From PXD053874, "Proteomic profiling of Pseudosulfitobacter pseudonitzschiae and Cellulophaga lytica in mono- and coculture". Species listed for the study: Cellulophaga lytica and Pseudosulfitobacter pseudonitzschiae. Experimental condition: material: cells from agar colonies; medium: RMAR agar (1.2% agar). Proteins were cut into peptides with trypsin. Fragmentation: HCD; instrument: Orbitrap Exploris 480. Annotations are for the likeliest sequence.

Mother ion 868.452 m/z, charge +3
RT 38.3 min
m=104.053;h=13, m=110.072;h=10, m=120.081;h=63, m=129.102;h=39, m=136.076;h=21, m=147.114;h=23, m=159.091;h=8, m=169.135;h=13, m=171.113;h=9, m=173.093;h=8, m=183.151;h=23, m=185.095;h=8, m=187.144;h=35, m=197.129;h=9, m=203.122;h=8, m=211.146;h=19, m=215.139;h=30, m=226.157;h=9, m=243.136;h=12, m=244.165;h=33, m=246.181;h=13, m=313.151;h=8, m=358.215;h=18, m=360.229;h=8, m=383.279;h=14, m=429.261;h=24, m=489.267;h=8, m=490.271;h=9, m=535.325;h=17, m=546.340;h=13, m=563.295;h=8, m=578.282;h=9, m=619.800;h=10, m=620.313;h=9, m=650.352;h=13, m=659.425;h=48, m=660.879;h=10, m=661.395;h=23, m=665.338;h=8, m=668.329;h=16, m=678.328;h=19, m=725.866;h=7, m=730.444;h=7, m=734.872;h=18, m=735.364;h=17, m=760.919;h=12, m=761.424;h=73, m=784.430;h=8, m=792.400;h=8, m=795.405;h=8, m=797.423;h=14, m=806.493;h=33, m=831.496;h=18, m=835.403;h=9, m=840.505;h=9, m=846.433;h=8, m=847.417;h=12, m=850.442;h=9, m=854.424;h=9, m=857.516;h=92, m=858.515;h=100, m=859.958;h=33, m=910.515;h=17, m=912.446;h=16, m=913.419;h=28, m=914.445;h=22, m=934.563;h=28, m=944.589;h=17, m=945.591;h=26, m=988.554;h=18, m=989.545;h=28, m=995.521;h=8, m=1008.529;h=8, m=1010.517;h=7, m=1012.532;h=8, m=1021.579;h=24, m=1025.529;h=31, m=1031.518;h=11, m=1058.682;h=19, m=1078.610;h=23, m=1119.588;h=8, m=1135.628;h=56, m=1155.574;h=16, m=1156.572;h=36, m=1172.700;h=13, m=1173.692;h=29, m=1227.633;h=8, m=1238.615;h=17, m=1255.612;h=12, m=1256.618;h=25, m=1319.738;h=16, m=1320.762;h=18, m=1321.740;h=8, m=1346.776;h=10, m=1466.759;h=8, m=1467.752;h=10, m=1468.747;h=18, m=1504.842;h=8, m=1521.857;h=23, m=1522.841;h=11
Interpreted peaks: 147.114: y1 +K, 244.165: y2 +P, 535.325: y4 +YK, 650.352: y5 +D, 797.423: y6 +F, 910.515: y7 +L, 1025.529: y8 +D, 1156.572: y9 +M, 734.872: y12++ +PSQ, 835.403: y15++ +SGG, 383.279: b3 +RII, 546.340: b4 +Y, 659.425: b5 +L, 806.493: b6 +F, 934.563: b7 +Q, 1021.579: b8 +S, 1078.610: b9 +G, 1135.628: b10 +G, 847.417: b15++, 129.102: y1-H2O, 226.157: y2-H2O, 725.866: y12-H2O++, 313.151: internal PSQ, 104.053: M immonium, 120.081: F immonium, 136.076: Y immonium
Sequence: RIIYLFQSGGPSQMDLFDYKPK (99%)
Mods: none
Matched intensity: 33%
Cleavages seen: 16 of 21
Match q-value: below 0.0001
Measured neutral mass: 2602.334 Da
Order not fixed by the main ion series: R1-I3, P11-Q13, Y19-K20